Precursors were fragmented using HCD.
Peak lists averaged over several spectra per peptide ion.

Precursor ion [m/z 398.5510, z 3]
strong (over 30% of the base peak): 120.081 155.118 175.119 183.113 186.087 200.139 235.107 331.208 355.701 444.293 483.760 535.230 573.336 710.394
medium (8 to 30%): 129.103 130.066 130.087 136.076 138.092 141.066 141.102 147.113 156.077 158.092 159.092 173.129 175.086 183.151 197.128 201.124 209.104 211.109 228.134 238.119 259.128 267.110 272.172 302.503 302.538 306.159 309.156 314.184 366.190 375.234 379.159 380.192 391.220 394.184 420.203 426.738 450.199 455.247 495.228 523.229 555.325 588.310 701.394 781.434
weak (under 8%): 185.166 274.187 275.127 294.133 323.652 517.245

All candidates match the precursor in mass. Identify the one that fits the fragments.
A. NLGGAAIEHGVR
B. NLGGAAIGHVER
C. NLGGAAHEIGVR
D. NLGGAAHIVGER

Answer: C, NLGGAAHEIGVR. Ion matches (b and y): 11 for A, 9 for B, 13 for C and 10 for D.

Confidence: 0.99
Interpreted peaks:
573.336: y5
200.139: a2
175.119: y1
444.293: y4
355.701: y6^2
710.394: y6
331.208: y3
186.087: internal GGA
483.760: y10^2
158.092: y1-NH3
781.434: y7
267.110: internal HE
209.104: internal AH
391.220: y7^2
211.109: b2-NH3
314.184: y3-NH3
555.325: y5-H2O
426.738: y8^2
228.134: b2
455.247: y9^2
380.192: internal HEI
274.187: y2